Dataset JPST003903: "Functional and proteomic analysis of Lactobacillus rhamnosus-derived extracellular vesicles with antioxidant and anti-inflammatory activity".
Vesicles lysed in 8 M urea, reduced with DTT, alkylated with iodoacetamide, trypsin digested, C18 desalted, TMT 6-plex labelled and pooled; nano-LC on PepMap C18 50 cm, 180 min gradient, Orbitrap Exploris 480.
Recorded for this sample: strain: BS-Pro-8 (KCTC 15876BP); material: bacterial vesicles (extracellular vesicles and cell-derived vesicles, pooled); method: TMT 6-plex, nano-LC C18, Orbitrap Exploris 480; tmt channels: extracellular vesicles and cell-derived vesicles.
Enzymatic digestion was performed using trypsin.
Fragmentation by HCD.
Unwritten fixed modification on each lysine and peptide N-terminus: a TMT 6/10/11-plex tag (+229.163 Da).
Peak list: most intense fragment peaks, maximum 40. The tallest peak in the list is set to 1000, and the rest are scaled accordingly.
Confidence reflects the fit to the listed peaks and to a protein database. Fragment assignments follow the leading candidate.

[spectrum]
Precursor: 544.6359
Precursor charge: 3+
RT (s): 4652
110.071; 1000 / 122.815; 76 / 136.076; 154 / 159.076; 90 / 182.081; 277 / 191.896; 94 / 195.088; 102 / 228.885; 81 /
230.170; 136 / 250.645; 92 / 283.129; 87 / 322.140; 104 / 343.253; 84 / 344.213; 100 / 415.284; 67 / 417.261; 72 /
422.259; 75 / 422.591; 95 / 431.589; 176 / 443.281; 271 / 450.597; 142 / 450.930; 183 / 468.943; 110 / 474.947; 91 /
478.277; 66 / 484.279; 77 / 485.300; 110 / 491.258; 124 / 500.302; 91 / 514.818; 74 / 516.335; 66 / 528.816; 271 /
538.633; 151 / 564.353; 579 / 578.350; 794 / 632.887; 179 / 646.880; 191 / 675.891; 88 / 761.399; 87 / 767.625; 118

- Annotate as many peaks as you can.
  110.071 -> H immonium; 578.350 -> b8²⁺; 182.081 -> y1; 528.816 -> b7²⁺; 646.880 -> b9²⁺; 136.076 -> Y immonium; 538.633 -> p-H2O³⁺; 230.170 -> tag ion; 485.300 -> b6²⁺; 322.140 -> y3-H2O; 195.088 -> internal HG; 159.076 -> internal GT; 283.129 -> y2; 343.253 -> b1

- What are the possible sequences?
  LIIRDESVHGTY (firm, 99%)

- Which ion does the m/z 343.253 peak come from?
  m/z 343.253 is b1: the first residue (L), charge 1+.

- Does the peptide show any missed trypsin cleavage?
  1; cleavage was missed after R4.